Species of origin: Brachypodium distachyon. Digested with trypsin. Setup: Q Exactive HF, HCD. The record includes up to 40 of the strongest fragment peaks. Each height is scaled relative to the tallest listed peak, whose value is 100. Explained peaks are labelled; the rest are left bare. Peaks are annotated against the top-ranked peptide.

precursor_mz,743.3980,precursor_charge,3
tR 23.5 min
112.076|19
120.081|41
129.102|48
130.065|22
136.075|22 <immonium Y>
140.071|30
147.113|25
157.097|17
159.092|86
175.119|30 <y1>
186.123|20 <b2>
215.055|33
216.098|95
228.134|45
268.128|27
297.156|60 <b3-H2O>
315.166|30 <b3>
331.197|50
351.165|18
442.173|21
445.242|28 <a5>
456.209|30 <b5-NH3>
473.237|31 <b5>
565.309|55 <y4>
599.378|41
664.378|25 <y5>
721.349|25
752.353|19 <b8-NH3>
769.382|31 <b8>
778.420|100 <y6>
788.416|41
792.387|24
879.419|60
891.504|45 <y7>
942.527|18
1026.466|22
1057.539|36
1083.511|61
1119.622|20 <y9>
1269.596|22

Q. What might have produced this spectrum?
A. GKESAPAQPTAADLINVYNIR
Posterior probability: 99%
Alternatives: none

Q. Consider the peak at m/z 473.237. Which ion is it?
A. m/z: 473.237 | Ion: b5 | Description: the first 5 residues (GKESA), charge 1+

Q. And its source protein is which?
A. shikimate dehydrogenase (NADP(+)) (LOC100830448, A0A0Q3EJC2), residues 229 to 249.